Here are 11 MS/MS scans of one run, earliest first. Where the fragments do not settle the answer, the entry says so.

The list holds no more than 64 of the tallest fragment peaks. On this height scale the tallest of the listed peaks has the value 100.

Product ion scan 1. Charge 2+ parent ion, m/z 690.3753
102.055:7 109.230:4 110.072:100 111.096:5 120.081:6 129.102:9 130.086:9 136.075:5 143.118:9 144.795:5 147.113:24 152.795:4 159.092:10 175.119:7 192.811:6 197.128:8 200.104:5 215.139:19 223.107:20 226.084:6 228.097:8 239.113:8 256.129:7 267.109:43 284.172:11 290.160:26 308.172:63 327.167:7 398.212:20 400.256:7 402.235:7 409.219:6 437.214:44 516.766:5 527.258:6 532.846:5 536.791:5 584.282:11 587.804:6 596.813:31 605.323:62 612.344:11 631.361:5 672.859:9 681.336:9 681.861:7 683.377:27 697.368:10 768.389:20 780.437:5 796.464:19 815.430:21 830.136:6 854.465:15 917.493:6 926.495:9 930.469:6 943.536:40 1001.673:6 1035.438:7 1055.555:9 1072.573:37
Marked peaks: y1 = 147.113; y2 = 284.172; y3 = 398.212; y5 = 612.344; y6 = 683.377; y7 = 796.464; y8 = 943.536; y9 = 1072.573; y9++ = 536.791; y10++ = 605.323; b3 = 308.172; b4 = 437.214; b5 = 584.282; b6 = 697.368; y1-H2O = 129.102; y1-NH3 = 130.086; y8-NH3 = 926.495; y9-NH3 = 1055.555; y10-NH3++ = 596.813; b3-H2O = 290.160; a2 = 143.118; a4 = 409.219; parent-NH3++ = 681.861; internal TL-H2O = 197.128; internal TL = 215.139; internal HE-CO = 239.113; internal HE = 267.109; internal HEFL = 527.258; imm(E) = 102.055; imm(H) = 110.072; imm(F) = 120.081
Top candidate: AVHEFLATLNHK - confident

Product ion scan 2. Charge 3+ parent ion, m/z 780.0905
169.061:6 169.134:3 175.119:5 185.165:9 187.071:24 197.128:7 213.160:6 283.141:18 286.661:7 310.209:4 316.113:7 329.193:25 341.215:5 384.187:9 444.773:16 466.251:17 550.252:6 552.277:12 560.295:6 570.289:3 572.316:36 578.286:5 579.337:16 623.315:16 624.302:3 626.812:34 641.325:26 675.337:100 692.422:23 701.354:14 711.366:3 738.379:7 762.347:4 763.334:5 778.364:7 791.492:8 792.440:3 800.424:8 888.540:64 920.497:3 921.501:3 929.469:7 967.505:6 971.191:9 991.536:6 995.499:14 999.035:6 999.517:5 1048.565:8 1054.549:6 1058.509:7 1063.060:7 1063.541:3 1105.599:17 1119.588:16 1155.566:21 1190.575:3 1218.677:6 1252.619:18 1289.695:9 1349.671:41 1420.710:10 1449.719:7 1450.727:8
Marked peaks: y1 = 175.119; y3 = 329.193; y4 = 466.251; y5 = 579.337; y6 = 692.422; y7 = 791.492; y8 = 888.540; y8++ = 444.773; y9 = 1048.565; y10 = 1105.599; y11 = 1218.677; y19++ = 999.035; y20++ = 1063.060; b2 = 213.160; b3 = 341.215; b8 = 792.440; b9 = 920.497; b10 = 991.536; b11 = 1119.588; b11++ = 560.295; b13 = 1289.695; b14 = 1449.719; y15-NH3++ = 800.424; y20-NH3++ = 1054.549; a2 = 185.165; b9 M+1 = 921.501; b14 M+1 = 1450.727
Top candidate: VLQATAHAQAQLGC(cam)PVIIHPGR isolated at M+1 - probable

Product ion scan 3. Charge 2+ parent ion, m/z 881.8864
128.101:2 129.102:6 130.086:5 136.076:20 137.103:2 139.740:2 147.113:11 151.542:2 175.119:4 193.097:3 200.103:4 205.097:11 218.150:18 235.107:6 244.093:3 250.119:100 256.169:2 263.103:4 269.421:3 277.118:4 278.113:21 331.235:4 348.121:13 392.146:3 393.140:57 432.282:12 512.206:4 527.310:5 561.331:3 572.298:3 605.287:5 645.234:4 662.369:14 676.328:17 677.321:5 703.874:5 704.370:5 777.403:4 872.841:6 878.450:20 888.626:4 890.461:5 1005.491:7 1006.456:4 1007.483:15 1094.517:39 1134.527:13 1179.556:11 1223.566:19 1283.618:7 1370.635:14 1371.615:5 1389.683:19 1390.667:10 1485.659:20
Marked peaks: y1 = 147.113; y2 = 218.150; y3 = 331.235; y4 = 432.282; y5 = 561.331; y6 = 662.369; y7 = 777.403; y8 = 878.450; y9 = 1007.483; y10 = 1094.517; y11 = 1223.566; y12 = 1370.635; b3 = 393.140; y1-H2O = 129.102; y1-NH3 = 130.086; internal EF = 277.118; imm(Y) = 136.076
Top candidate: (carb)-GYEFESETDTETIAK - confident

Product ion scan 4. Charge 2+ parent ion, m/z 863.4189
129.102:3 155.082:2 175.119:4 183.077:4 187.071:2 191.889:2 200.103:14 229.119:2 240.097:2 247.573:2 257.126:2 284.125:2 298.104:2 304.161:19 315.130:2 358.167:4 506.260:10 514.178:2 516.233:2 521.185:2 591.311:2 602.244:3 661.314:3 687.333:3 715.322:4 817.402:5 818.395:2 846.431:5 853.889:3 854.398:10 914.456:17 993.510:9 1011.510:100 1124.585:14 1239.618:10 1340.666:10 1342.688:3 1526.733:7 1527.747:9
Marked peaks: y1 = 175.119; y2 = 304.161; y5 = 661.314; y7 = 817.402; y8 = 914.456; y9 = 1011.510; y9++ = 506.260; y10 = 1124.585; y11 = 1239.618; y12 = 1340.666; y14 = 1526.733; b2 = 200.103; b3 = 257.126; b6 = 602.244; b7 = 715.322; b2-NH3 = 183.077; b3-NH3 = 240.097; a7 = 687.333; internal PG = 155.082; internal GE = 187.071; internal DL = 229.119; internal QGE = 315.130; y14 M+1 = 1527.747
Top candidate: AQGETDLPPGVLEDER - confident

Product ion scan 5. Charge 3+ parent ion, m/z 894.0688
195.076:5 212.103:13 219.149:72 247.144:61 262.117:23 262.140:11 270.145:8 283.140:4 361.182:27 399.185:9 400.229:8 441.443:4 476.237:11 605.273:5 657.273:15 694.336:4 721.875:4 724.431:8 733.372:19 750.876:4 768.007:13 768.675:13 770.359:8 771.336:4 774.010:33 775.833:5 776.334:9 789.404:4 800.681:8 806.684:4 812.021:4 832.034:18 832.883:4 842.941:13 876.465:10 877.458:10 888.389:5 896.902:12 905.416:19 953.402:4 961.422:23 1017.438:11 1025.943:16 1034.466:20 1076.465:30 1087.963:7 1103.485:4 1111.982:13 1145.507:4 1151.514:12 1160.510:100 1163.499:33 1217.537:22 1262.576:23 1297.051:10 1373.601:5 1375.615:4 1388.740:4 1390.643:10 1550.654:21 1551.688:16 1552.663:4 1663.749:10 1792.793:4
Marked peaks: y2 = 262.140; y4 = 476.237; y5 = 605.273; y6 = 733.372; y8 = 905.416; y9 = 1034.466; y10 = 1163.499; y11 = 1262.576; y12 = 1390.643; y13 = 1550.654; y13++ = 775.833; y14 = 1663.749; y15 = 1792.793; y15++ = 896.902; y16++ = 961.422; y17++ = 1025.943; y18++ = 1076.465; y19++ = 1111.982; y20+++ = 774.010; y21++ = 1217.537; y21+++ = 812.021; b2 = 247.144; b3 = 361.182; b9 = 1017.438; b20++ = 1160.510; y10-H2O = 1145.507; y12-NH3 = 1373.601; y19-NH3++ = 1103.485; a2 = 219.149; parent-NH3+++ = 888.389; internal NP = 212.103; internal FN = 262.117; internal PAT = 270.145; internal NPA = 283.140; internal PATE = 399.185; internal PATEEE = 657.273; y13++ M+1 = 776.334
Top candidate: VFNPATEEELC(cam)QVEEGDKEDVDK - confident

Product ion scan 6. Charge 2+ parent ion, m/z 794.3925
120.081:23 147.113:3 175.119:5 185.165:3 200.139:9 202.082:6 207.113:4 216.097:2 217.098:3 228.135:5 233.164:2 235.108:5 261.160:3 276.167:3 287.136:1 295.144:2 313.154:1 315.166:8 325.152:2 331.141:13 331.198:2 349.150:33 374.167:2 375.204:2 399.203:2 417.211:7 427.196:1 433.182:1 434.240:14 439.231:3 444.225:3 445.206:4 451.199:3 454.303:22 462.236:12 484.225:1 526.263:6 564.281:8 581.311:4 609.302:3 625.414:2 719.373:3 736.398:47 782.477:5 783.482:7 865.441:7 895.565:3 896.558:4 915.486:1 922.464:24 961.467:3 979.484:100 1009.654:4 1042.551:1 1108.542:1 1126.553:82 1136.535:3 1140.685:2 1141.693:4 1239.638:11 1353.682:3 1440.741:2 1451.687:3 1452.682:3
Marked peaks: y1 = 175.119; y2 = 276.167; y3 = 439.231; y4 = 526.263; y6 = 736.398; y7 = 865.441; y8 = 922.464; y9 = 979.484; y10 = 1126.553; y11 = 1239.638; y12 = 1353.682; b2 = 235.108; b3 = 349.150; b4 = 462.236; b5 = 609.302; y6-NH3 = 719.373; y9-H2O = 961.467; y10-H2O = 1108.542; b2-H2O = 217.098; b3-H2O = 331.141; b4-H2O = 444.225; b4-NH3 = 445.206; a2 = 207.113; a4 = 434.240; a5 = 581.311; internal NL-CO = 200.139; internal SN = 202.082; internal NL = 228.135; internal LF-CO = 233.164; internal LF = 261.160; internal SNL = 315.166; internal NLF = 375.204; imm(F) = 120.081
Top candidate: FSNLFGGEPLSYTR - confident

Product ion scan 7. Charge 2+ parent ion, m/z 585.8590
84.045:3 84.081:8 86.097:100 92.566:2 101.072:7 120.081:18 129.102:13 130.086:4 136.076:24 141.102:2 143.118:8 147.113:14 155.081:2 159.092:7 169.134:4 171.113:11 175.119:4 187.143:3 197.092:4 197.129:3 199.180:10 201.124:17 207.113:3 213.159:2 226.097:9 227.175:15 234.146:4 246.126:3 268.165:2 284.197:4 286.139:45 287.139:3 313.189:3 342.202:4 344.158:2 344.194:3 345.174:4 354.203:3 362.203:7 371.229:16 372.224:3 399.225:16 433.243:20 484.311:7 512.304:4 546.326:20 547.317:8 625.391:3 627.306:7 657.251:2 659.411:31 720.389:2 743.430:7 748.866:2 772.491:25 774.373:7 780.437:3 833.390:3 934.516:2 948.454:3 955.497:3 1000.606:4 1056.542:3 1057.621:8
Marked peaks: y1 = 147.113; y2 = 234.146; y3 = 362.203; y4 = 433.243; y5 = 546.326; y6 = 659.411; y7 = 772.491; y9 = 1000.606; y10 = 1057.621; b2 = 171.113; b3 = 286.139; b4 = 399.225; b5 = 512.304; b6 = 625.391; y1-H2O = 129.102; y1-NH3 = 130.086; y3-H2O = 344.194; y3-NH3 = 345.174; a2 = 143.118; a4 = 371.229; a5 = 484.311; internal LL-CO = 199.180; internal LL = 227.175; internal LAQ = 313.189; internal DLL = 342.202; imm(Q-NH3) = 84.045; imm(K-NH3) = 84.081; imm(L/I) = 86.097; imm(Q) = 101.072
Top candidate: LGDLLLLAQSK - confident

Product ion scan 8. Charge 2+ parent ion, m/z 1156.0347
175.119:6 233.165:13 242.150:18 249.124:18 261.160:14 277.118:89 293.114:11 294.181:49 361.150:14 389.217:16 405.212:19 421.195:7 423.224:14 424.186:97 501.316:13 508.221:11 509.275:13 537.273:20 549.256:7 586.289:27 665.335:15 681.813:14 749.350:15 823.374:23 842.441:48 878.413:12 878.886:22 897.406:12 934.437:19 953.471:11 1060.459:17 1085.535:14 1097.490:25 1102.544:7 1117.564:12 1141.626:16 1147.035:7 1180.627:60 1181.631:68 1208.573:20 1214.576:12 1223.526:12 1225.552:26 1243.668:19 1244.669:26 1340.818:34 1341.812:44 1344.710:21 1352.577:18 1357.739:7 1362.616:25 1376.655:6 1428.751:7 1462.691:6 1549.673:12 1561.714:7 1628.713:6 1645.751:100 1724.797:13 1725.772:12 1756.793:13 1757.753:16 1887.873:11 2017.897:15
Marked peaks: y2 = 294.181; y3 = 423.224; y4 = 586.289; y5 = 749.350; y7 = 934.437; y8 = 1097.490; y8++ = 549.256; y9 = 1225.552; y10 = 1362.616; y10++ = 681.813; y12 = 1645.751; y12++ = 823.374; b2 = 277.118; b3 = 424.186; b4 = 537.273; b5 = 665.335; b8 = 1085.535; b10 = 1376.655; b12 = 1561.714; b13 = 1724.797; b14 = 1887.873; y3-H2O = 405.212; y12-NH3 = 1628.713; y13-NH3 = 1756.793; y13-H2O++ = 878.413; y13-NH3++ = 878.886; a2 = 249.124; a4 = 509.275; parent-NH3++ = 1147.035; internal FL-CO = 233.165; internal LQ = 242.150; internal FL = 261.160; internal YE = 293.114; internal FLQ = 389.217
Top candidate: FEFLQPWHQYNAYYEFK isolated at M+1 - probable

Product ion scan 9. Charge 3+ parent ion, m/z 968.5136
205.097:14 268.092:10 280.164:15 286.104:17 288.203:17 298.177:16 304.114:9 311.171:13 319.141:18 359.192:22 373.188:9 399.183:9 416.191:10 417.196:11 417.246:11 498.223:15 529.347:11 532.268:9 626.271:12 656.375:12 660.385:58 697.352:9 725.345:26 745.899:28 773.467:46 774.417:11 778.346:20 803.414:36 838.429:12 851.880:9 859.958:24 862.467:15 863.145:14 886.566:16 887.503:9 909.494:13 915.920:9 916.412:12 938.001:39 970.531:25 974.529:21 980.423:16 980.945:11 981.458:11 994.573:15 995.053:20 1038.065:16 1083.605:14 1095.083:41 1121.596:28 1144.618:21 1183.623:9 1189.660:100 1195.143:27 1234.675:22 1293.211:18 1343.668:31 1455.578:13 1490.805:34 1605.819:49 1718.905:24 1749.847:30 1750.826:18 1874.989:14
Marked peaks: y2 = 288.203; y3 = 417.246; y4 = 532.268; y6 = 774.417; y7 = 887.503; y8 = 974.529; y9 = 1121.596; y10 = 1234.675; y13 = 1490.805; y13++ = 745.899; y14 = 1605.819; y14++ = 803.414; y15 = 1718.905; y15++ = 859.958; y16++ = 909.494; y17 = 1874.989; y17++ = 938.001; y19++ = 1038.065; y20++ = 1095.083; y21++ = 1144.618; y22++ = 1195.143; y24++ = 1293.211; y24+++ = 862.467; b2 = 205.097; b3 = 319.141; b4 = 416.191; internal PVT-H2O = 280.164; internal PVT = 298.177; internal NPV = 311.171
Top candidate: GFNPVTVNSLGVLN(deam)GAQLFSLNKDELR - confident

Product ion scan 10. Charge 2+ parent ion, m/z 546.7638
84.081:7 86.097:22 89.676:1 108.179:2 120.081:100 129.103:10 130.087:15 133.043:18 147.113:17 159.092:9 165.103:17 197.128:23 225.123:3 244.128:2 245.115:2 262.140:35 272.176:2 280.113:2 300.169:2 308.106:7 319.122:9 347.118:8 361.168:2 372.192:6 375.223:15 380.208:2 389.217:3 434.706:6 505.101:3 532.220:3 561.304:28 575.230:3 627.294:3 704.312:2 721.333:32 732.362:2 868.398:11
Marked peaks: y1 = 147.113; y2 = 262.140; y3 = 375.223; y4 = 561.304; y5 = 721.333; y5++ = 361.168; y6 = 868.398; y6++ = 434.706; b2 = 225.123; b3 = 372.192; b4 = 532.220; y1-H2O = 129.103; y1-NH3 = 130.087; y2-H2O = 244.128; y2-NH3 = 245.115; y5-NH3 = 704.312; a2 = 197.128; internal WL-CO = 272.176; internal FC(cam)-CO = 280.113; internal WL = 300.169; internal FC(cam) = 308.106; internal C(cam)W-CO = 319.122; internal C(cam)W = 347.118; internal C(cam)WLD = 575.230; imm(K-NH3) = 84.081; imm(L/I) = 86.097; imm(F) = 120.081; imm(C(cam)) = 133.043; imm(W) = 159.092
Top candidate: (pyro)-QLFC(cam)WLDK - possible; alternatively (pyro)-QLFC(cam)WIDK - possible
The sequence fits with Ile and with Leu.

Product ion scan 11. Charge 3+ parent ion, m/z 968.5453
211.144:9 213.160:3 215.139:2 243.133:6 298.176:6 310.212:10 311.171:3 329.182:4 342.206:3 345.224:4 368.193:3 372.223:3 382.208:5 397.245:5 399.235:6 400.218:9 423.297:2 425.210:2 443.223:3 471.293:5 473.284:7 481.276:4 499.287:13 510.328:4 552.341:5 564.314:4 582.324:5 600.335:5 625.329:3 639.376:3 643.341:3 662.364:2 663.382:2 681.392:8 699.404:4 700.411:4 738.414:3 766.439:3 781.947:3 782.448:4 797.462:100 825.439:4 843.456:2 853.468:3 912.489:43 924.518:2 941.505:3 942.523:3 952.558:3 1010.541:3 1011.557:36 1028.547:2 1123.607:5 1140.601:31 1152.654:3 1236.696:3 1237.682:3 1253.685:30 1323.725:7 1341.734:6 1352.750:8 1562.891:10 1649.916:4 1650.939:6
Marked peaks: y3 = 345.224; y4 = 473.284; y6 = 700.411; y7 = 797.462; y7++ = 399.235; y8 = 912.489; y9 = 1011.557; y10 = 1140.601; y11 = 1253.685; y12 = 1352.750; y14 = 1562.891; y14++ = 781.947; y15 = 1649.916; y21++ = 1152.654; b4 = 329.182; b5 = 400.218; b6 = 499.287; b7 = 600.335; b8 = 699.404; b10 = 941.505; b14 = 1341.734; b17 = 1650.939; b4-H2O = 311.171; b5-H2O = 382.208; b6-H2O = 481.276; b7-H2O = 582.324; b8-H2O = 681.392; b12-H2O = 1123.607; b13-H2O = 1236.696; b13-NH3 = 1237.682; b14-H2O = 1323.725; a5 = 372.223; a6 = 471.293; internal PL = 211.144; internal LV = 213.160; internal IT = 215.139; internal LE = 243.133; internal LSP = 298.176; internal PLV = 310.212; internal SPLV = 397.245; internal PLVL = 423.297; internal TVNQ = 443.223; internal PLVLE = 552.341; y14++ M+1 = 782.448
Top candidate: GGITAVTVNQSLLSPLVLEVDPNIQAVR - confident

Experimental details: Taxon: Homo sapiens. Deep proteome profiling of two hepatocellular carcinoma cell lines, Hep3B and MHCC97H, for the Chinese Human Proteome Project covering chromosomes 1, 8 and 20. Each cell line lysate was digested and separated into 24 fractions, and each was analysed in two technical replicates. Experimental condition: run type: fraction series; strain: MHCC97H; material: cells; health: hepatocellular carcinoma; method: Q Exactive, data-dependent LC-MS/MS; fraction: fraction 16. Spectra were acquired by HCD fragmentation.